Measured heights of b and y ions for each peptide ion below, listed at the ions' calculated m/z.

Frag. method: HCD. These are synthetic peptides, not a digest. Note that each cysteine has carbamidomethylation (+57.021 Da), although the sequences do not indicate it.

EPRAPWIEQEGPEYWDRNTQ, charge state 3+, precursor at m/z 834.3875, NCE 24
1) 147.076, 44 "y1"
2) 227.103, 11 "b2"
3) 490.253, 11 "b8 2+"
4) 554.283, 22 "b9 2+"
5) 604.770, 78 "y9 2+"
6) 618.804, 33 "b10 2+"
7) 633.295, 100 "y5"
8) 647.315, 33 "b11 2+"
9) 737.373, 33 "b6"
10) 760.362, 22 "b13 2+"
11) 819.374, 78 "y6"
12) 841.894, 33 "b14 2+"
13) 850.457, 67 "b7"
14) 934.934, 11 "b15 2+"
15) 979.500, 44 "b8"
16) 982.438, 33 "y7"
17) 1070.498, 11 "b17 2+"
18) 1107.558, 22 "b9"
19) 1178.043, 22 "b19 2+"
20) 1208.533, 44 "y9"
21) 1236.601, 44 "b10"
22) 1265.555, 67 "y10"
23) 1293.622, 44 "b11"
24) 1394.597, 33 "y11"

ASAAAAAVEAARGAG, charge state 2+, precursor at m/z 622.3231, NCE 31
1) 147.076, 2 "y2"
2) 159.076, 8 "b2"
3) 204.098, 2 "y3"
4) 230.114, 27 "b3"
5) 301.151, 48 "b4"
6) 360.199, 12 "y4"
7) 372.188, 39 "b5"
8) 431.236, 16 "y5"
9) 443.225, 29 "b6"
10) 502.273, 29 "y6"
11) 514.262, 19 "b7"
12) 543.289, 1 "y13 2+"
13) 549.289, 3 "b13 2+"
14) 613.330, 10 "b8"
15) 631.316, 71 "y7"
16) 730.384, 83 "y8"
17) 742.373, 3 "b9"
18) 801.421, 100 "y9"
19) 872.458, 95 "y10"
20) 943.496, 56 "y11"
21) 1014.533, 15 "y12"
22) 1040.548, 4 "b12"
23) 1085.570, 5 "y13"

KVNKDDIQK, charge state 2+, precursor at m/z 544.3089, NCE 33
1) 147.113, 44 "y1"
2) 228.171, 9 "b2"
3) 275.171, 19 "y2"
4) 342.214, 8 "b3"
5) 350.685, 6 "b6 2+"
6) 388.255, 27 "y3"
7) 407.227, 8 "b7 2+"
8) 430.727, 12 "y7 2+"
9) 470.309, 12 "b4"
10) 471.256, 9 "b8 2+"
11) 480.261, 12 "y8 2+"
12) 503.282, 19 "y4"
13) 585.336, 8 "b5"
14) 618.309, 25 "y5"
15) 700.362, 31 "b6"
16) 746.404, 20 "y6"
17) 813.446, 33 "b7"
18) 860.447, 100 "y7"
19) 941.505, 33 "b8"
20) 959.516, 69 "y8"

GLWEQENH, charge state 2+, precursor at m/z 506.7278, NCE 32
1) 156.077, 65 "y1"
2) 171.113, 22 "b2"
3) 270.120, 59 "y2"
4) 357.192, 12 "b3"
5) 399.162, 40 "y3"
6) 421.675, 14 "y6 2+"
7) 486.235, 6 "b4"
8) 527.221, 46 "y4"
9) 656.263, 100 "y5"
10) 842.343, 64 "y6"